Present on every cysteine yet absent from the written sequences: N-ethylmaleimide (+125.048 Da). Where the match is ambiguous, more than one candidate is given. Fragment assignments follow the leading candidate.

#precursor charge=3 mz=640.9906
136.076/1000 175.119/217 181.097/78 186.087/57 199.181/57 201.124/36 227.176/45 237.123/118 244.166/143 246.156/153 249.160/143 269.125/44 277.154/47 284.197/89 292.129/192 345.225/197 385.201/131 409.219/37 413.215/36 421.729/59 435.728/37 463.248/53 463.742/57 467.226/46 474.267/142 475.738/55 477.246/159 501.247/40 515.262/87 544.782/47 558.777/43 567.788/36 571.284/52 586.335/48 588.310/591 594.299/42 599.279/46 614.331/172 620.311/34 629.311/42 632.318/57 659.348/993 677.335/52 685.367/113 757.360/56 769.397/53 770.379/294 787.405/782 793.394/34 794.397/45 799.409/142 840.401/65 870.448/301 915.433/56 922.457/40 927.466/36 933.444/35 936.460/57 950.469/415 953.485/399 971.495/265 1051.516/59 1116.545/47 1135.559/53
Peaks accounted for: 175.119 -> y1 +R, 246.156 -> y2 +A, 345.225 -> y3 +V, 474.267 -> y4 +E, 588.310 -> y5 +N, 659.348 -> y6 +A, 787.405 -> y7 +Q, 950.469 -> y8 +Y, 475.738 -> y8++, 1051.516 -> y9 +T, 277.154 -> b2 +LY, 515.262 -> b4 +TH, 614.331 -> b5 +V, 685.367 -> b6 +A, 799.409 -> b7 +N, 870.448 -> b8 +A, 435.728 -> b8++, 971.495 -> b9 +T, 567.788 -> b10++ +Y, 571.284 -> y5-NH3, 769.397 -> y7-H2O, 770.379 -> y7-NH3, 385.201 -> y7-H2O++, 933.444 -> y8-NH3, 467.226 -> y8-NH3++, 953.485 -> b9-H2O, 477.246 -> b9-H2O++, 1116.545 -> b10-H2O, 558.777 -> b10-H2O++, 249.160 -> a2, 586.335 -> a5, 186.087 -> internal AN, 292.129 -> internal YQ, 409.219 -> internal THVA, 501.247 -> internal YTHV, 136.076 -> imm Y
Shortlist:
1) LYTHVANATYQANEVAR (high)
Modified residues: none
Molecular formula: C84H129N25O27
Calculated monoisotopic mass: 1919.9490 Da
Precursor mass error: +0.5 ppm
Bonds covered: 14 of 16
Order taken from the database: L1-Y2, T3-H4

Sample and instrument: Origin (species): Drosophila melanogaster. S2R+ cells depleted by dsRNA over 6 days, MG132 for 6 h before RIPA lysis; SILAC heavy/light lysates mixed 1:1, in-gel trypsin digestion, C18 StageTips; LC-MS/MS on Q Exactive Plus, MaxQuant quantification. Digestion enzyme: trypsin. Acquisition: HCD on Q Exactive Plus.